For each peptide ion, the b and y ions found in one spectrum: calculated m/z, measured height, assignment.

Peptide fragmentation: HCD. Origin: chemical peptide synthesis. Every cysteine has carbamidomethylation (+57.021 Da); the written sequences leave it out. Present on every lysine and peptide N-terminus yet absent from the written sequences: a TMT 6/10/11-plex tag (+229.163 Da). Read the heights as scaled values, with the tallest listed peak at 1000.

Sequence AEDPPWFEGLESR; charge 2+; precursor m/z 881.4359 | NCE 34
175.1190   30 [y1]
262.1510   80 [y2]
301.2073   50 [b1]
430.2499   70 [b2]
545.2769   1000 [b3]
561.2991   80 [y5]
609.3011   30 [y10 2+]
642.3297   30 [b4]
690.3417   10 [y6]
837.4101   10 [y7]
925.4617   30 [b6]
1072.5302   10 [b7]
1120.5422   30 [y9]
1201.5728   20 [b8]
1217.5950   780 [y10]
1332.6219   10 [y11]

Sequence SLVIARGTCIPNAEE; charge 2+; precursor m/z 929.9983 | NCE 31
148.0604   40 [y1]
277.1030   30 [y2]
317.2022   250 [b1]
348.1401   30 [y3]
430.2863   270 [b2]
462.1831   20 [y4]
529.3547   340 [b3]
559.2358   1000 [y5]
594.3420   280 [b9 2+]
642.4388   170 [b4]
650.8841   420 [b10 2+]
672.3199   50 [y6]
699.4105   110 [b11 2+]
713.4759   100 [b5]
756.4319   450 [b12 2+]
791.9505   390 [b13 2+]
856.4717   670 [b14 2+]
869.5770   80 [b6]
1027.6461   30 [b8]
1146.5208   40 [y10]
1187.6768   50 [b9]
1217.5579   60 [y11]
1300.7609   260 [b10]
1330.6420   90 [y12]
1429.7104   40 [y13]

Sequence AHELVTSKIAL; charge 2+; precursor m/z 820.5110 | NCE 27
301.2073   290 [b1]
438.2662   170 [b2]
567.3088   270 [b3]
662.9031   330 [b8 2+]
670.4109   150 [y10 2+]
680.3929   160 [b4]
719.4451   780 [b9 2+]
754.9637   1000 [b10 2+]
760.5130   140 [y5]
779.4613   160 [b5]
861.5607   230 [y6]
960.6291   160 [y7]
1073.7131   180 [y8]
1202.7557   90 [y9]
1339.8147   120 [y10]

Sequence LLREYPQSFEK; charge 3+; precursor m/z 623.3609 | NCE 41
253.1628   167 [y2 2+]
306.7234   394 [b3 2+]
326.6970   30 [y3 2+]
343.2543   530 [b1]
371.2447   333 [b4 2+]
376.2757   1000 [y1]
452.7763   197 [b5 2+]
456.3383   364 [b2]
482.7687   76 [y6 2+]
501.3027   197 [b6 2+]
505.3183   742 [y2]
564.3004   30 [y7 2+]
565.3320   348 [b7 2+]
608.8480   273 [b8 2+]
612.4395   91 [b3]
652.3867   576 [y3]
682.3822   106 [b9 2+]
706.8722   45 [y9 2+]
739.4188   1000 [y4]
741.4821   151 [b4]
746.9035   167 [b10 2+]
763.4142   106 [y10 2+]
867.4774   212 [y5]
904.5453   151 [b5]
964.5301   561 [y6]
1001.5981   45 [b6]
1127.5934   121 [y7]
1129.6567   106 [b7]
1216.6887   91 [b8]
1256.6360   61 [y8]
1363.7572   45 [b9]
1492.7998   61 [b10]
1525.8212   15 [y10]

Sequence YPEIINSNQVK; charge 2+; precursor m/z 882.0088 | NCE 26
376.2757   375 [y1]
393.2336   1000 [b1]
619.3289   125 [b3]
685.8957   250 [y10 2+]
732.4130   125 [b4]
804.4777   125 [y5]
918.5206   250 [y6]
1031.6046   125 [y7]
1370.7841   875 [y10]

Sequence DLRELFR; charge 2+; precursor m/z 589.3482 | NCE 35
175.1190   420 [y1]
322.1874   20 [y2]
345.1971   360 [b1]
372.2161   10 [b4 2+]
417.2532   1000 [y6 2+]
428.7581   20 [b5 2+]
435.2714   70 [y3]
458.2812   40 [b2]
564.3140   50 [y4]
614.3823   20 [b3]
743.4249   30 [b4]
833.4992   90 [y6]
1003.5774   90 [b6]

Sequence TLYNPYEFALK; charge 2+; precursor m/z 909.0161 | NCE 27
331.2179   500 [b1]
376.2757   750 [y1]
444.3019   640 [b2]
489.3598   330 [y2]
548.8157   30 [y7 2+]
560.3969   280 [y3]
605.8371   20 [y8 2+]
607.3653   640 [b3]
707.4653   320 [y4]
721.4082   1000 [b4]
818.4610   50 [b5]
836.5079   130 [y5]
981.5243   60 [b6]
999.5712   50 [y6]
1096.6240   470 [y7]
1110.5669   150 [b7]
1210.6670   200 [y8]
1257.6353   60 [b8]
1328.6724   80 [b9]
1373.7302   110 [y9]
1441.7565   60 [b10]
1486.8143   40 [y10]

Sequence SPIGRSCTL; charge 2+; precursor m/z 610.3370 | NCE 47
132.1019   140 [y1]
233.1496   190 [y2]
317.2022   1000 [b1]
370.7345   160 [b5 2+]
393.1802   50 [y3]
414.2550   110 [b2]
494.2658   210 [b7 2+]
527.3391   680 [b3]
544.7896   30 [b8 2+]
584.3605   300 [b4]
636.3134   60 [y5]
693.3348   160 [y6]
806.4189   80 [y7]
827.4937   20 [b6]
903.4717   310 [y8]

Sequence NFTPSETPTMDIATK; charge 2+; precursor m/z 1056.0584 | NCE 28
344.2131   260 [b1]
376.2757   220 [y1]
477.3234   230 [y2]
491.2816   340 [b2]
548.3605   220 [y3]
592.3292   1000 [b3]
661.4446   380 [y4]
760.3974   80 [y12 2+]
776.4716   100 [y5]
905.4566   200 [b6]
907.5120   40 [y6]
1006.5043   290 [b7]
1008.5597   70 [y7]
1105.6124   270 [y8]
1206.6602   150 [y9]
1335.7028   60 [y10]
1450.6721   150 [b11]
1519.7875   400 [y12]
1563.7562   30 [b12]
1620.8352   40 [y13]
1634.7933   40 [b13]

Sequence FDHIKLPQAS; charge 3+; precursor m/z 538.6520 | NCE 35
106.0499   40 [y1]
177.0870   30 [y2]
305.1456   20 [y3]
315.1659   290 [b3 2+]
371.7079   90 [b4 2+]
377.2386   30 [b1]
402.1983   270 [y4]
492.2656   300 [b2]
515.2824   50 [y5]
550.3369   1000 [b5 2+]
606.8789   800 [b6 2+]
629.3245   400 [b3]
655.4053   30 [b7 2+]
719.4346   70 [b8 2+]
742.4086   40 [b4]
872.5403   70 [y6]
985.6243   10 [y7]

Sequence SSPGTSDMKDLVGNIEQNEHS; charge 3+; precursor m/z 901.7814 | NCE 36
243.1088   660 [y2]
317.2022   210 [b1]
372.1514   120 [y3]
404.2343   350 [b2]
486.1943   110 [y4]
558.3085   60 [b4]
614.2529   70 [y5]
659.3562   60 [b5]
675.3604   110 [b9 2+]
732.8739   1000 [b10 2+]
743.2955   60 [y6]
746.3882   50 [b6]
789.4159   520 [b11 2+]
838.9501   410 [b12 2+]
861.4152   350 [b7]
867.4608   230 [b13 2+]
921.9645   60 [y14 2+]
924.4823   750 [b14 2+]
981.0244   200 [b15 2+]
1027.4440   80 [y9]
1045.5457   280 [b16 2+]
1109.5750   110 [b17 2+]
1166.5964   120 [b18 2+]
1231.1177   100 [b19 2+]
1239.5964   40 [y11]